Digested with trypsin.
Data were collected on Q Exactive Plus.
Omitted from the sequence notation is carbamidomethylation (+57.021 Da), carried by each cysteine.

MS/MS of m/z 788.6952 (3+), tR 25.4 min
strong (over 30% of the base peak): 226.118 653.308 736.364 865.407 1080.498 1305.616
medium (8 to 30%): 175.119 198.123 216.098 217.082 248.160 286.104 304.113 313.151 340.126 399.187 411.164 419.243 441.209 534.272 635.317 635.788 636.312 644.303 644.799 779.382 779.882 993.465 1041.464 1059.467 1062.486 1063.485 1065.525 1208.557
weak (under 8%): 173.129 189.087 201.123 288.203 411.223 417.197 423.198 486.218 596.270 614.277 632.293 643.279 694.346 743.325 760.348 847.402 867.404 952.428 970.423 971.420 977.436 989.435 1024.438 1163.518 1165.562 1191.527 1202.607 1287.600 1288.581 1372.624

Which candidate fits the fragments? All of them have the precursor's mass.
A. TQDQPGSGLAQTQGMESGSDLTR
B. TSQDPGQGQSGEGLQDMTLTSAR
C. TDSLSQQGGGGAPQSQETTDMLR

TDSLSQQGGGGAPQSQETTDMLR, labeled C. Looking at matched b and y ions, we get 1 for A, 2 for B and 18 for C.

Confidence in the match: 0.99
Assigned peaks:
m/z 173.129: SL-CO internal
m/z 175.119: y1
m/z 189.087: a2
m/z 198.123: PQ-CO internal
m/z 201.123: SL internal
m/z 216.098: SQ internal
m/z 217.082: b2
m/z 226.118: PQ internal
m/z 286.104: b3-H2O
m/z 288.203: y2
m/z 304.113: b3
m/z 313.151: PQS internal
m/z 399.187: b4-H2O
m/z 417.197: b4
m/z 419.243: y3
m/z 441.209: PQSQ internal
m/z 486.218: b5-H2O
m/z 534.272: y4
m/z 596.270: y10-NH3 2+
m/z 614.277: b6-H2O
m/z 632.293: b6
m/z 635.317: y5
m/z 644.303: y11-H2O 2+
m/z 644.799: y11-NH3 2+
m/z 653.308: y11 2+
m/z 736.364: y6
m/z 743.325: b7-NH3
m/z 760.348: b7
m/z 847.402: y7-H2O
m/z 865.407: y7
m/z 970.423: b11-H2O
m/z 993.465: y8
m/z 1041.464: b12-H2O
m/z 1059.467: b12
m/z 1062.486: y9-H2O
m/z 1063.485: y9-H2O iso1
m/z 1080.498: y9
m/z 1191.527: y10-NH3
m/z 1208.557: y10
m/z 1287.600: y11-H2O
m/z 1288.581: y11-NH3
m/z 1305.616: y11